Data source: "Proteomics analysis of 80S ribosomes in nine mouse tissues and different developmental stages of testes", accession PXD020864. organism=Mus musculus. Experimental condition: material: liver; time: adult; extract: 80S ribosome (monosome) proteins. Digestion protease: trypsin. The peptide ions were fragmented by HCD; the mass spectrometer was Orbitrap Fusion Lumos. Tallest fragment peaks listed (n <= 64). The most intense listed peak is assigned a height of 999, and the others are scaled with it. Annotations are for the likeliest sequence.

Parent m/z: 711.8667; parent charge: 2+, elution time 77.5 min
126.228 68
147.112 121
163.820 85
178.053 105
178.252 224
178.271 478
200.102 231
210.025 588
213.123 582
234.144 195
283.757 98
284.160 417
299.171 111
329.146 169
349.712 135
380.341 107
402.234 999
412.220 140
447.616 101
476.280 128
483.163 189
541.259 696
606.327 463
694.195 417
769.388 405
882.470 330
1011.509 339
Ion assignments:
y4	402.234
b5	541.259
b2	213.123
y6	606.327
b3	284.160
y7	769.388
y9	1011.509
y8	882.470
internal-AQ	200.102
y2	234.144
internal-AQE	329.146
b4	412.220
y1	147.112
internal-VAQ	299.171
Sequences that fit: {"[+42.0106]-AVAQELYGFPASK": "99%"}
Monoisotopic mass: 1421.7191 Da
Error: -0.2 ppm
Intensity explained: 66%
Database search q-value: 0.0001
From protein: 2'-5'-oligoadenylate synthase-like protein 1 (Oasl1, Q8VI94)
Residues: 2-14
Species: Mus musculus
Precursor neutral mass: 1421.719 Da
Order not shown by the fragments: A1-V2, G8-F9, P10-A11